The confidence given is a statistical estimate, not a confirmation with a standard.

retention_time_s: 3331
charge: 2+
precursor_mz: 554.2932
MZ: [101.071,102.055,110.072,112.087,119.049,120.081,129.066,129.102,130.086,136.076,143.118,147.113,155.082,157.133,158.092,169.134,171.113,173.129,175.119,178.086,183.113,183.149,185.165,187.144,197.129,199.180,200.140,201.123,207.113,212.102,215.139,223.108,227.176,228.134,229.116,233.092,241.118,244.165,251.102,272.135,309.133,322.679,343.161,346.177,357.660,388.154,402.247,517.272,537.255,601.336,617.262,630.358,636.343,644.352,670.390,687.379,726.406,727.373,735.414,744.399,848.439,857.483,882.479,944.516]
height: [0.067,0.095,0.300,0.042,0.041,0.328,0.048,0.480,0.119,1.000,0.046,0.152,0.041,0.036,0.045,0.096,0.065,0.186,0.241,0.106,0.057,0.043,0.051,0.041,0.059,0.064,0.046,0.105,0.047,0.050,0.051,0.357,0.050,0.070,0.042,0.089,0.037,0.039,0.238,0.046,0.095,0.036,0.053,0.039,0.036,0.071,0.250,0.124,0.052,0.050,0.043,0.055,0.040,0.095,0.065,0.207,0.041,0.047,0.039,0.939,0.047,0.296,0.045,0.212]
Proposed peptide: YSIGGLDLNR
Posterior probability: 99%
Modified residues: none
Elemental formula: C48H78N14O16
Monoisotopic mass: 1106.5720 Da
Error: -0.2 ppm
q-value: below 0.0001
Order not shown by the fragments: L8-N9
Annotation: 112.087 -> imm R-NH3; 136.076 -> imm Y; 143.118 -> internal IG-CO; 158.092 -> y1-NH3; 171.113 -> internal IG; 173.129 -> internal SI-CO; 175.119 -> y1; 183.113 -> internal SI-H2O; 200.140 -> internal LN-CO; 201.123 -> internal SI; 223.108 -> a2; 228.134 -> internal LN; 233.092 -> b2-H2O; 251.102 -> b2; 272.135 -> y2-NH3; 343.161 -> internal DLN; 346.177 -> b3-H2O; 402.247 -> y3; 517.272 -> y4; 630.358 -> y5; 687.379 -> y6; 727.373 -> y7-NH3; 744.399 -> y7; 857.483 -> y8; 944.516 -> y9

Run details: Biological source: Drosophila melanogaster. Digestion: trypsin. Spectra were acquired by HCD fragmentation; the instrument was Q Exactive.